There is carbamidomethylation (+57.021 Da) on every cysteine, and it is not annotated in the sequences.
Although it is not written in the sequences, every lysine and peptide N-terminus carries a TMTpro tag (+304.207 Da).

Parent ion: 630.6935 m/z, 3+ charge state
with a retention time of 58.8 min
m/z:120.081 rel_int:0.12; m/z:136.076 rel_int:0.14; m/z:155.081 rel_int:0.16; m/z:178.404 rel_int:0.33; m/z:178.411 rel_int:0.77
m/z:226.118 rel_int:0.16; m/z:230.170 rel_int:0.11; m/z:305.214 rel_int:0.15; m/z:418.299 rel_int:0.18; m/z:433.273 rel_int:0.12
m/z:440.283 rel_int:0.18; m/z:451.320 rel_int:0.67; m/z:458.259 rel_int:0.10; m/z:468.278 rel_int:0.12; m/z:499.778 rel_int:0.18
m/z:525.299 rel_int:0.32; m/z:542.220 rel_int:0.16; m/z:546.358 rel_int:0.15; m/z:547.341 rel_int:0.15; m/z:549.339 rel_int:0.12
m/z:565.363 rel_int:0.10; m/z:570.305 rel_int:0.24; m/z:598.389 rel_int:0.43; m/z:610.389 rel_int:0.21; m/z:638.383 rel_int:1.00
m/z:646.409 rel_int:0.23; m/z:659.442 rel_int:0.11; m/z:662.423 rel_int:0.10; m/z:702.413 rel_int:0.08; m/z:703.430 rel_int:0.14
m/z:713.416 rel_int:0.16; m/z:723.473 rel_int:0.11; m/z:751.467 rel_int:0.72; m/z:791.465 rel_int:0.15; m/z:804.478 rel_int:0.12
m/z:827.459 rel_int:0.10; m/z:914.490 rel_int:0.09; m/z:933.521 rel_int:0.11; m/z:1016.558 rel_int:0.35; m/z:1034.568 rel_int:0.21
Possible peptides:
  YGLIPGASNDFK (prob. 99%)
Modified residues: only the fixed ones
Error: +2.3 ppm
Cleavages seen: 9 of 11
Protein match: Zinc finger and BTB domain-containing protein 10 (ZBTB10, Q96DT7)
Residues: 685-696
Protein's organism: Homo sapiens
Observed mass: 1889.059 Da
Residues whose order the peaks leave open: P5-A7
Labelled peaks:
m/z:120.081 rel_int:0.12 ann:Imm-F; m/z:136.076 rel_int:0.14 ann:Imm-Y; m/z:155.081 rel_int:0.16 ann:int. PG; m/z:178.404 rel_int:0.33 ann:unknown; m/z:178.411 rel_int:0.77 ann:unknown
m/z:226.118 rel_int:0.16 ann:int. PGA; m/z:230.170 rel_int:0.11 ann:unknown; m/z:305.214 rel_int:0.15 ann:tag ion; m/z:418.299 rel_int:0.18 ann:unknown; m/z:433.273 rel_int:0.12 ann:unknown
m/z:440.283 rel_int:0.18 ann:a1; m/z:451.320 rel_int:0.67 ann:y1; m/z:458.259 rel_int:0.10 ann:unknown; m/z:468.278 rel_int:0.12 ann:b1; m/z:499.778 rel_int:0.18 ann:unknown
m/z:525.299 rel_int:0.32 ann:b2; m/z:542.220 rel_int:0.16 ann:int. PGASND; m/z:546.358 rel_int:0.15 ann:unknown; m/z:547.341 rel_int:0.15 ann:unknown; m/z:549.339 rel_int:0.12 ann:unknown
m/z:565.363 rel_int:0.10 ann:unknown; m/z:570.305 rel_int:0.24 ann:y8(2+); m/z:598.389 rel_int:0.43 ann:y2; m/z:610.389 rel_int:0.21 ann:a3; m/z:638.383 rel_int:1.00 ann:b3
m/z:646.409 rel_int:0.23 ann:unknown; m/z:659.442 rel_int:0.11 ann:unknown; m/z:662.423 rel_int:0.10 ann:unknown; m/z:702.413 rel_int:0.08 ann:unknown; m/z:703.430 rel_int:0.14 ann:unknown
m/z:713.416 rel_int:0.16 ann:y3; m/z:723.473 rel_int:0.11 ann:a4; m/z:751.467 rel_int:0.72 ann:b4; m/z:791.465 rel_int:0.15 ann:unknown; m/z:804.478 rel_int:0.12 ann:unknown
m/z:827.459 rel_int:0.10 ann:y4; m/z:914.490 rel_int:0.09 ann:y5; m/z:933.521 rel_int:0.11 ann:unknown; m/z:1016.558 rel_int:0.35 ann:unknown; m/z:1034.568 rel_int:0.21 ann:unknown

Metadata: Sampled organism(s): Homo sapiens. Experimental condition: strain: HCT116; material: cell lysate; extract: soluble fraction after 48-58 °C heat gradient; multiplexed treatments: water control, O-acetyl-ADP-ribose, ADP-ribose, nicotinamide, NAD, AMP (1 mM each). The proteins underwent trypsin digestion. Acquisition details: instrument Orbitrap Fusion Lumos, fragmentation HCD.